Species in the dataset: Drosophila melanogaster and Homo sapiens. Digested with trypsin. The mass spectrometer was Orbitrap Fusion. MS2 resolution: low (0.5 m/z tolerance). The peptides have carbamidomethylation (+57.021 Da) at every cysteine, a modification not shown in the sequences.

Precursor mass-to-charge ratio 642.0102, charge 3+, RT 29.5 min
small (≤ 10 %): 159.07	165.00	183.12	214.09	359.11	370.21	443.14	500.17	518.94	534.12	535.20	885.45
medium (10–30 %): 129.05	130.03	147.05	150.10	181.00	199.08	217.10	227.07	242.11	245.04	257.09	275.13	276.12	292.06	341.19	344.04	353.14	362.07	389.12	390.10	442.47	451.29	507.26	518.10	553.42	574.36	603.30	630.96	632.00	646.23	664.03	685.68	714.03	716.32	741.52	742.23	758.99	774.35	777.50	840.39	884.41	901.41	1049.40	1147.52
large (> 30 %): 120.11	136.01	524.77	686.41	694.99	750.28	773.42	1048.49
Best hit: EDYQQLVFQGLSQLKK 0.99
Mods: none
Explained intensity: 58%
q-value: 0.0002
Protein match: DNA-directed RNA polymerase I subunit RPA1 (RpI1, P91875)
Location: 628-643
Ions assigned: y1 147.05; y2 275.13; y5 603.30; y6 716.32; y7 773.42; y8 901.41; y8²⁺ 451.29; y9 1048.49; y9²⁺ 524.77; y10 1147.52; y10²⁺ 574.36; y11²⁺ 630.96; y12²⁺ 694.99; y13²⁺ 758.99; y14²⁺ 840.39; b2 245.04; y1-H2O 129.05; y2-H2O 257.09; y3-H2O 370.21; y8-NH3 884.41; b3-H2O 390.10; b4-H2O 518.10; a2 217.10; Imm-F 120.11; Imm-Y 136.01; y7 M+1 774.35; y8-NH3 M+1 885.45; y9 M+1 1049.40